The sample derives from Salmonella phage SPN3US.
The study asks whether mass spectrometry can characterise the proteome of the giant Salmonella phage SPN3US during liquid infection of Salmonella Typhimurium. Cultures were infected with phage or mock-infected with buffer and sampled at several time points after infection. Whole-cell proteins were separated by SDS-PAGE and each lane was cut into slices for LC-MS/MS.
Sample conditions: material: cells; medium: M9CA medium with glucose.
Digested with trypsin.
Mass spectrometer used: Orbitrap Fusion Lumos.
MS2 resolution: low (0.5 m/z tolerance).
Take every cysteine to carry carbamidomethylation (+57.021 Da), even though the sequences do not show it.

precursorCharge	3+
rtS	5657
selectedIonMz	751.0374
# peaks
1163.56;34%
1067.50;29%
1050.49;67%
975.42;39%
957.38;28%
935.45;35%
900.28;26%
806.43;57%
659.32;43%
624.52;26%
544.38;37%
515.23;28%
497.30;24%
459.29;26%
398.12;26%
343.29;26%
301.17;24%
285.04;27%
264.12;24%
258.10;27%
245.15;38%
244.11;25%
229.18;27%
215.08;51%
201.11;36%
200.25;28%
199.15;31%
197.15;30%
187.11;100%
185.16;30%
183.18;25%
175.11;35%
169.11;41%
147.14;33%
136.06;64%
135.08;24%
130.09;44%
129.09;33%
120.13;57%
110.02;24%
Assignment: TITQACQN[Deamidated]GILDEFDGNLLK
Probability: 85%
Other possibilities: TITQACQ[Deamidated]NGILDEFDGNLLK 10%
Positional isomers that this scan does not fully resolve.
Mass error: +2.9 ppm
Bonds covered: 11 of 19
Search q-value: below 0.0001
Measured neutral mass: 2250.090 Da
Stretches of unproven order: T1-I2, T3-A5, C6-G9, N17-L19
Peaks accounted for for the leading candidate: 120.13 = imm. F; 129.09 = y1-H2O; 130.09 = y1-NH3; 147.14 = y1; 187.11 = a2; 197.15 = b2-H2O; 215.08 = b2; 244.11 = y4^2+; 258.10 = b5^2+; 497.30 = b5-H2O; 515.23 = b5; 544.38 = y5; 659.32 = y6; 806.43 = y7; 900.28 = b8-H2O; 935.45 = y8; 957.38 = b9-H2O; 975.42 = b9; 1050.49 = y9; 1163.56 = y10